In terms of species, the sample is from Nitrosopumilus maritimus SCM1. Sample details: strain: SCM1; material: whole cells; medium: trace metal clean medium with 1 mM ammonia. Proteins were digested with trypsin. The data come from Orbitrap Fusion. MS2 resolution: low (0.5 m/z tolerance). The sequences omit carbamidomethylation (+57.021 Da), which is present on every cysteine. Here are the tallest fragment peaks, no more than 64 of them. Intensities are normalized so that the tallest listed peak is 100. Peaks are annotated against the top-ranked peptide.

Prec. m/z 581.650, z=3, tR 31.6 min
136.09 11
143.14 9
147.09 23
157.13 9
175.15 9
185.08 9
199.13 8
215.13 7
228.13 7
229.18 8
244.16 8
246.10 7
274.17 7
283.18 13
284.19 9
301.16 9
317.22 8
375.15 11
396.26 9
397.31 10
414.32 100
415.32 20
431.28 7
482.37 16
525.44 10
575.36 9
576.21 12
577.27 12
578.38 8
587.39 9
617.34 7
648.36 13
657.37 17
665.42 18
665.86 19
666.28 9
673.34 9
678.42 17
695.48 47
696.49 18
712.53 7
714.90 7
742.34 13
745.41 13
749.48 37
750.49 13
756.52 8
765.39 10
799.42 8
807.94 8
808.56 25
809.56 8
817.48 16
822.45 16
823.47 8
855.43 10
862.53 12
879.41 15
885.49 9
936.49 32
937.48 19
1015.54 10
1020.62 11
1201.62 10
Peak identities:
mz,ion
147.09,y1
317.22,y3
396.26,y4-H2O
397.31,y4-NH3
414.32,y4
415.32,y4 isotope
657.37,y6 or y12^2
665.42,b11^2
714.90,y13^2
742.34,b13^2
745.41,b6
756.52,y7
807.94,y14^2
885.49,y8
Candidate: KWDLSDIEVKDPGLK, probability 0.99
Modifications: none
Elemental formula: C79H127N19O25
Theoretical neutral mass: 1741.9251 Da
Intensity explained: 29%
Cleavages seen: 9 of 14
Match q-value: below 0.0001
Protein: Small ribosomal subunit protein uS7 (rps7, A9A467)
Residues: 12-26
Species: Nitrosopumilus maritimus
Residues whose order the peaks leave open: D3-D6, V9-D11